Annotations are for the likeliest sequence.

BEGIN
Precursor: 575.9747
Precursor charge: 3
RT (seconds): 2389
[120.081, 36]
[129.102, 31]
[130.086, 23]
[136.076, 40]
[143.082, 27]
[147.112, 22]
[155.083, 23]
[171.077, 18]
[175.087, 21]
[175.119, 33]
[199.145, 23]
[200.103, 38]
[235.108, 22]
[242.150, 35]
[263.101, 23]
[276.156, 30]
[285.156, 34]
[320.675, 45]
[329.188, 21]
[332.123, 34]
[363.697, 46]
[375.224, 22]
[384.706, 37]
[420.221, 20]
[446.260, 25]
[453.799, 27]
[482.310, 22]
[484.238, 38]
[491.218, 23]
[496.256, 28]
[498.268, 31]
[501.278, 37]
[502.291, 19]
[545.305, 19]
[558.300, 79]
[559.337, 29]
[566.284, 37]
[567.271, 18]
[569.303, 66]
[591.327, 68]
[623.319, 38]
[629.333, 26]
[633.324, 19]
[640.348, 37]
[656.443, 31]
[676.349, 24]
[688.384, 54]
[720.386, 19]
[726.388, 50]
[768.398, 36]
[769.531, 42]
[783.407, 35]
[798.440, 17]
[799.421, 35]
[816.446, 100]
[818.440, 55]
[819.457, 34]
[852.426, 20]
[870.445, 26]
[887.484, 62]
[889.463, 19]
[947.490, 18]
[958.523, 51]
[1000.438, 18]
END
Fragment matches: 129.102 (y1-H2O) | 130.086 (y1-NH3) | 147.112 (y1) | 242.150 (b2) | 276.156 (y2) | 375.224 (y3) | 446.260 (y4) | 498.268 (b4) | 559.337 (y5) | 569.303 (b5) | 623.319 (b6-NH3) | 640.348 (b6) | 688.384 (y6) | 768.398 (b7) | 798.440 (y7-H2O) | 799.421 (y7-NH3) | 816.446 (y7) | 870.445 (y8-NH3) | 887.484 (y8) | 958.523 (y9)
Sequence: LQQQAAQAAQELAVEK (prob. 99%)
Calculated mass: 1724.9057 Da
Precursor error: -2.0 ppm
Backbone bonds with an ion: 13 of 15
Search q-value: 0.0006
Protein match: Early endosome antigen 1 (Eea1, A0A8I6AIN6)
Precursor neutral mass: 1724.902 Da
Residues whose order the peaks leave open: L1-Q2

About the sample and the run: The sample originates from Rattus norvegicus. Experimental condition: material: decellularized polycaprolactone fiber reinforced biotube. Enzymatic digestion was performed using trypsin. Acquired on Orbitrap Fusion with HCD.